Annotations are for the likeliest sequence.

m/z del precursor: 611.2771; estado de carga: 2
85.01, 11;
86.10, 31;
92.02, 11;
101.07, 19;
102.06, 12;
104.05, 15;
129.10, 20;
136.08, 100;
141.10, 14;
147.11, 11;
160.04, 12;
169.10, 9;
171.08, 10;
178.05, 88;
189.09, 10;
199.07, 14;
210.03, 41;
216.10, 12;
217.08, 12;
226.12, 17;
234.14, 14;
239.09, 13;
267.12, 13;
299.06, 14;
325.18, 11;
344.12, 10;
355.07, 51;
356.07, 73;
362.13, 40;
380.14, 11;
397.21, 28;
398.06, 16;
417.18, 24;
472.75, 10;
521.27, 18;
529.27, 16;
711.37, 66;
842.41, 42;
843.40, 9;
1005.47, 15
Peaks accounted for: 147.11 -> y1+, 234.14 -> y2+, 397.21 -> y3+, 711.37 -> y6+, 842.41 -> y7+, 1005.47 -> y8+, 217.08 -> b2+, 380.14 -> b3+, 129.10 -> y1-H2O+, 199.07 -> b2-H2O+, 362.13 -> b3-H2O+, 102.06 -> a1+, 189.09 -> a2+, 216.10 -> int(SQ), 101.07 -> imm. Q, 104.05 -> imm. M, 136.08 -> imm. Y
Ranked matches:
* ESYMVSQYSK, probability 99%
Modified residues: none | Theoretical neutral mass: 1220.5383 Da | Error: +1.1 ppm

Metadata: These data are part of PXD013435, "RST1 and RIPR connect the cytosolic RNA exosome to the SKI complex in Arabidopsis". The biological material was derived from Arabidopsis thaliana. Recorded for this sample: strain: Col-0; material: flower buds. enzyme=trypsin. Instrument | Q Exactive.